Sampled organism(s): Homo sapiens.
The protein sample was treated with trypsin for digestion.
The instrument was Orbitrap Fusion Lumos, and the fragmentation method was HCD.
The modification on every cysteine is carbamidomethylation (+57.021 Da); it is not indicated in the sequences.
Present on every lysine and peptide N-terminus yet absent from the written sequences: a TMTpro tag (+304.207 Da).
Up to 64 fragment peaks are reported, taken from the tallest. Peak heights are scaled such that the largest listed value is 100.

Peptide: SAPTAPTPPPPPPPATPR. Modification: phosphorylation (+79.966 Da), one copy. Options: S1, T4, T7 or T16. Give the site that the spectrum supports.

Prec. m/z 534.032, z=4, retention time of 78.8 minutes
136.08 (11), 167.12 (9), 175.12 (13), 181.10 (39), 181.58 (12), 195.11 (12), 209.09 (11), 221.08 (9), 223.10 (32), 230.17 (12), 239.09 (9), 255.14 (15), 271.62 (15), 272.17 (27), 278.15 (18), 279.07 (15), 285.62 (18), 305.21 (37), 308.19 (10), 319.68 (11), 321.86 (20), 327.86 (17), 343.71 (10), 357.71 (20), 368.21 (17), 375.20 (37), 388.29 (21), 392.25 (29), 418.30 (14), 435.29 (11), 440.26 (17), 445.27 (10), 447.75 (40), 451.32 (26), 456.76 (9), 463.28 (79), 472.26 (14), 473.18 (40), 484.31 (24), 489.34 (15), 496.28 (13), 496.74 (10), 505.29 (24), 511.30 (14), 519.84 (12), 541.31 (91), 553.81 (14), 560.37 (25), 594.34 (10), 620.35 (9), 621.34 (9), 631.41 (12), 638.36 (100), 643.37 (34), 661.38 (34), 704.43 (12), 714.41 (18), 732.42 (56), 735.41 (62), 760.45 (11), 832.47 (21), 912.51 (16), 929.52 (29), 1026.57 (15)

The modification is placed on T7, which gives SAPTAPT[+79.9663]PPPPPPPATPR. Judged by b4 at 661.38 and b5 at 732.42, the fit is to T7 and not to T4. The signal assigned to b2 at 463.28, b4 at 661.38 and b5 at 732.42 is compatible with T7 and not with S1. ion(s): y5 at 541.31, y6 at 638.36 and y7 at 735.41 | fits: T7 | does not fit: T16.

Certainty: confident, 99%
Annotated peaks:
mz,ion
167.12,internal PP-CO
175.12,y1
195.11,internal PP
255.14,y2-NH3
272.17,y2
279.07,internal PT[+79.9663]
305.21,whole tag
319.68,y6++
368.21,y7++
392.25,b1
435.29,a2
445.27,b2-H2O
463.28,b2
473.18,internal PT[+79.9663]PP
541.31,y5
620.35,y6-H2O
621.34,y6-NH3
638.36,y6
643.37,b4-H2O
661.38,b4
704.43,a5
714.41,b5-H2O
732.42,b5
735.41,y7
832.47,y8
912.51,b7-H3PO4
929.52,y9
1026.57,y10